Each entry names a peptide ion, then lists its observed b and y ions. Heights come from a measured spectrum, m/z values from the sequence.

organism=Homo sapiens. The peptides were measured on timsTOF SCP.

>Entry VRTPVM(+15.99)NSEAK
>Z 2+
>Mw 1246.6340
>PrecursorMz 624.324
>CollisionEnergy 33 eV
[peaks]
347.193 <100> [y3]
434.225 <41> [y4]
548.267 <49> [y5]
553.346 <57> [b5]
700.381 <90> [b6]
794.371 <52> [y7]
814.424 <65> [b7]
891.424 <65> [y8]
901.456 <53> [b8]
1030.499 <62> [b9]
1101.536 <60> [b10]

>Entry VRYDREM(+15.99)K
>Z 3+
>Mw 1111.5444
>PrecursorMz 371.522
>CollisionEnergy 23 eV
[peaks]
256.177 <35> [b2]
345.688 <93> [b5^2]
410.209 <100> [b6^2]
419.240 <60> [b3]
483.727 <86> [b7^2]
534.267 <86> [b4]
579.292 <50> [y4]
690.368 <20> [b5]
819.411 <30> [b6]

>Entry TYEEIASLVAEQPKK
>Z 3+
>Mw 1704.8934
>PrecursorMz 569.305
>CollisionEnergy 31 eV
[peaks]
372.261 <56> [y3]
500.319 <81> [y4]
592.356 <100> [y11^2]
629.362 <71> [y5]
700.399 <22> [y6]
799.467 <19> [y7]
912.551 <69> [y8]
999.583 <43> [y9]

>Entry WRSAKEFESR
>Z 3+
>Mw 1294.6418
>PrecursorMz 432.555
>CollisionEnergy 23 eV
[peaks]
334.156 <65> [y5^2]
398.203 <100> [y6^2]
477.238 <45> [y8^2]
538.262 <58> [y4]
629.352 <45> [b5]
667.305 <87> [y5]
795.400 <30> [y6]